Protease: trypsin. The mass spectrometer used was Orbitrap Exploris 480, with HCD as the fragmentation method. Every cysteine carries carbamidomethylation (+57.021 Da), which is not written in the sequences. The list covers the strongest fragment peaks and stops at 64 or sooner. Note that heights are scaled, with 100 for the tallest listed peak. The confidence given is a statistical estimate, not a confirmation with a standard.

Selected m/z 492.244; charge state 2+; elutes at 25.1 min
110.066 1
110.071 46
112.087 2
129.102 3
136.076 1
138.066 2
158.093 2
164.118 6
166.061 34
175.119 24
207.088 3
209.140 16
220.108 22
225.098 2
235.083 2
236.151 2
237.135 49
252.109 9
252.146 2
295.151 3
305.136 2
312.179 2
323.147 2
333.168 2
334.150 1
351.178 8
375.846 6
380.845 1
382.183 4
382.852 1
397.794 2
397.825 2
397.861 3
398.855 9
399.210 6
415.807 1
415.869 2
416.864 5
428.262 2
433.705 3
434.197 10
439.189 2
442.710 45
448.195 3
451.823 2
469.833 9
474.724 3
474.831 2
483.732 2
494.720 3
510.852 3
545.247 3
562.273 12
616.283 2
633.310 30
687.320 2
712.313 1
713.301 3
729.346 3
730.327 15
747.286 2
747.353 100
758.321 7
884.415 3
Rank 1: VHNAYSHR, probability 99%
Modifications: none; Theoretical neutral mass: 982.4733 Da; Share of listed intensity explained: 73%; Bond coverage: 7 of 7; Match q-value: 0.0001; Residues the ladder does not order: none
Fragment annotation: y1+ (175.119), y2+ (312.179), y3+ (399.210), y4+ (562.273), y5+ (633.310), y6+ (747.353), y7+ (884.415), y7++ (442.710), b2+ (237.135), b3+ (351.178), y1-NH3+ (158.093), y2-NH3+ (295.151), y3-NH3+ (382.183), y4-NH3+ (545.247), y5-NH3+ (616.283), y6-H2O+ (729.346), y6-NH3+ (730.327), y7-H2O++ (433.705), y7-NH3++ (434.197), b3-H2O+ (333.168), b3-NH3+ (334.150), a2+ (209.140), precursor-NH3++ (483.732), int(SH-H2O) (207.088), int(SH) (225.098), int(HN) (252.109), int(HNA) (323.147), Imm-H (110.071), Imm-R-NH3 (112.087), Imm-Y (136.076)